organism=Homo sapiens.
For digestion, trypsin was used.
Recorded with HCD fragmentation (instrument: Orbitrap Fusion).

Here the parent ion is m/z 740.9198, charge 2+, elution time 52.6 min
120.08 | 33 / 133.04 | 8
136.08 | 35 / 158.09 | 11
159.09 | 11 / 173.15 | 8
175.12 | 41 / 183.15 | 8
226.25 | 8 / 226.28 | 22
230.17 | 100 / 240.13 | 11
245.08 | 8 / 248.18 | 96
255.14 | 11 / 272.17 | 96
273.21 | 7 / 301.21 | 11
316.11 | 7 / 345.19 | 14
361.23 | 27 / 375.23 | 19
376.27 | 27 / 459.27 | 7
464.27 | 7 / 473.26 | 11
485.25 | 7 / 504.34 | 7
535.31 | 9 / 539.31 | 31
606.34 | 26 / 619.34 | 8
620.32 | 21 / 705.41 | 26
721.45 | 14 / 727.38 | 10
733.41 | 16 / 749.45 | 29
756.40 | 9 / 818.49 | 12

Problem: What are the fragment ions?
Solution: intact tag 230.17; y2 272.17; y1 175.12; Y immonium 136.08; b4 606.34; b5 705.41; b6 818.49; y1-17 158.09; y2-17 255.14; b1 301.21; b3 535.31; b2 464.27; a1 273.21

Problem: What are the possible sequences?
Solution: [TMT6plex]-AYAAVLYIDPR
Est. probability: 0.99

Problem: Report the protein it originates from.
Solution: ATPase MORC2 (MORC2, Q9Y6X9), residues 242 to 252.